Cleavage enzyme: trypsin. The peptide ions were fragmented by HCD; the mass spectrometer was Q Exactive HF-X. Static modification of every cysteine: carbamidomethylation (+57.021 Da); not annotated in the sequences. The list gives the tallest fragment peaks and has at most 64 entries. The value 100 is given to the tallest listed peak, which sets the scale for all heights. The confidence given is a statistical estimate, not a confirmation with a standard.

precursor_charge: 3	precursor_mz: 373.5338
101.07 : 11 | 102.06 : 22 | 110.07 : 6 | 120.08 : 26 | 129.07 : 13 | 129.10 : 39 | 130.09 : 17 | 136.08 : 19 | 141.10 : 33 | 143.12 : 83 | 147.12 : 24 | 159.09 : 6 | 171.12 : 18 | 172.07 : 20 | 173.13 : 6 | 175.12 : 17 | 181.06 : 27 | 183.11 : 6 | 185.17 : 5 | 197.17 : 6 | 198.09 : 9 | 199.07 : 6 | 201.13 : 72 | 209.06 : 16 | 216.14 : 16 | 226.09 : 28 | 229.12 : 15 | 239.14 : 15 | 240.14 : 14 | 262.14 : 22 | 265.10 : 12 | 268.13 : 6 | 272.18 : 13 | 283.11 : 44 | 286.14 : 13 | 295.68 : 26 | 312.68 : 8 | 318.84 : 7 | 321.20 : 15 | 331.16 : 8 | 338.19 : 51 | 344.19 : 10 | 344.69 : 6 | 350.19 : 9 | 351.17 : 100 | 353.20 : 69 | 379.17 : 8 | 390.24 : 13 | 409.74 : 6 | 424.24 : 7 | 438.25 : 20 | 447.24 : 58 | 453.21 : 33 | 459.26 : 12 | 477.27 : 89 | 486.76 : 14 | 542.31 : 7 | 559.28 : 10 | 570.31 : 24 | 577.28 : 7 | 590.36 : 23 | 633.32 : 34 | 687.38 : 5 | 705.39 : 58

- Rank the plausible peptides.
  ENGIDLSKDK
Confidence: 0.99
Other possibilities: n/a

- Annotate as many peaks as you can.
  147.12 is y1+, 262.14 is y2+, 390.24 is y3+, 477.27 is y4+, 239.14 is y4++, 590.36 is y5+, 295.68 is y5++, 705.39 is y6+, 353.20 is y6++, 409.74 is y7++, 438.25 is y8++, 129.10 is y1-H2O+, 130.09 is y1-NH3+, 459.26 is y4-H2O+, 687.38 is y6-H2O+, 344.19 is y6-H2O++, 344.69 is y6-NH3++, 486.76 is y9-NH3++, 226.09 is b2-H2O+, 283.11 is b3-H2O+, 102.06 is a1+, 286.14 is int(GID), 331.16 is int(SKD)

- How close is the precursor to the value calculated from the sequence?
  The m/z should be 373.5278 in theory, so the error is +16.1 ppm.

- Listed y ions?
  y1, y2, y3, y4, y5, y6, y7 and y8.

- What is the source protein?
  Chaperone protein DnaK (dnaK, A0A1D2KP24, Brochothrix thermosphacta), residues 217 to 226.

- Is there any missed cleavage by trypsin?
  Number missed: 1, directly after K8.